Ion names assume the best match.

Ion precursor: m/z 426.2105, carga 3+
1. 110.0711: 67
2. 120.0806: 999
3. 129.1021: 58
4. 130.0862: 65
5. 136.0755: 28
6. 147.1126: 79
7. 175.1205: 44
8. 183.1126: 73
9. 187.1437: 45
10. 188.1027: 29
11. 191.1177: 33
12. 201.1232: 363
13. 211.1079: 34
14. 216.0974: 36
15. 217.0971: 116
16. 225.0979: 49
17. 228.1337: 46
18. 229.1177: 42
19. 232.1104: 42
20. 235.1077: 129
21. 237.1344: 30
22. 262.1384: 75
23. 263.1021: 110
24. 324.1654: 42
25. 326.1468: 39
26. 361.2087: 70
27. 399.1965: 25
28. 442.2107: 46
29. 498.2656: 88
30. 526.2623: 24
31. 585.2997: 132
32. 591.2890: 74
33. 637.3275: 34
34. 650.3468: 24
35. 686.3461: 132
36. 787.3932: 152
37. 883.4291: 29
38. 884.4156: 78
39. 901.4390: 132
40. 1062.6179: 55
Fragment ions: immonium F (120.0806) | internal DL-CO (201.1232) | y7+ (787.3932) | y8+ (901.4390) | y5+ (585.2997) | y6+ (686.3461) | a2+ (235.1077) | b2+ (263.1021) | y4+ (498.2656) | y1+ (147.1126) | y8-NH3+ (884.4156) | y2+ (262.1384) | y3+ (361.2087) | immonium H (110.0711) | y1-NH3+ (130.0862) | y1-H2O+ (129.1021) | internal SH (225.0979) | y8-H2O++ (442.2107) | internal LN (228.1337) | internal DL (229.1177) | internal SHV (324.1654) | internal TSH (326.1468) | internal NT (216.0974) | internal HV (237.1344) | y8-H2O+ (883.4291) | internal NT-CO (188.1027)
Proposed sequence: FDLNTTSHVDK
Estimated confidence: almost certain
PTMs: none | Theoretical neutral mass: 1275.6095 Da | Precursor error: +0.1 ppm | Cleavages seen: 9 of 10 | Observed mass: 1275.610 Da | Order taken from the database: F1-D2

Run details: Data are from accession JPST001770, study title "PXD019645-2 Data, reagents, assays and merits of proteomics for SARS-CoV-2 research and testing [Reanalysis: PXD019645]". Digested with trypsin. Mass spectrometer: Orbitrap Fusion Lumos.